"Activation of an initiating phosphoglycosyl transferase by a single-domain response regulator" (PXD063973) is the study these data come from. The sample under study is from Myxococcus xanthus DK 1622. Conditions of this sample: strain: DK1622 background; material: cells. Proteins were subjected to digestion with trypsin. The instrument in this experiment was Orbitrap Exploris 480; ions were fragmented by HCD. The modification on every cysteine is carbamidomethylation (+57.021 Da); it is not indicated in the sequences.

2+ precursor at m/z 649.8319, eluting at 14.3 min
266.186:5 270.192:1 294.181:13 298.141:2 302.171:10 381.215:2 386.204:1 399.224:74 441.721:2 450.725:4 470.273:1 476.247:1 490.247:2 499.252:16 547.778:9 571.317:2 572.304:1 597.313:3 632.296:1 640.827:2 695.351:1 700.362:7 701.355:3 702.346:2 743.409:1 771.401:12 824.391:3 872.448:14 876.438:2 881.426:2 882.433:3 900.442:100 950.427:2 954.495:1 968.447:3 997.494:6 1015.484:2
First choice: LRAETEAEPPVS [moderate, 65%] or LREATEAEPPVS [very low, 5%]
The order of two neighbouring residues is in doubt.
Precursor neutral mass: 1297.649 Da
Identified fragments for the first candidate:
| m/z | ion |
|---|---|
| 302.171 | y3 +PVS |
| 399.224 | y4 +P |
| 270.192 | b2 +LR |
| 470.273 | b4 +AE |
| 571.317 | b5 +T |
| 700.362 | b6 +E |
| 771.401 | b7 +A |
| 386.204 | b7^2+ |
| 900.442 | b8 +E |
| 450.725 | b8^2+ |
| 997.494 | b9 +P |
| 499.252 | b9^2+ |
| 547.778 | b10^2+ +P |
| 597.313 | b11^2+ +V |
| 381.215 | y4-H2O |
| 882.433 | b8-H2O |
| 441.721 | b8-H2O^2+ |
| 490.247 | b9-H2O^2+ |
| 743.409 | a7 |
| 872.448 | a8 |
| 640.827 | prec-H2O^2+ |
| 294.181 | PPV internal |
| 298.141 | AEP internal |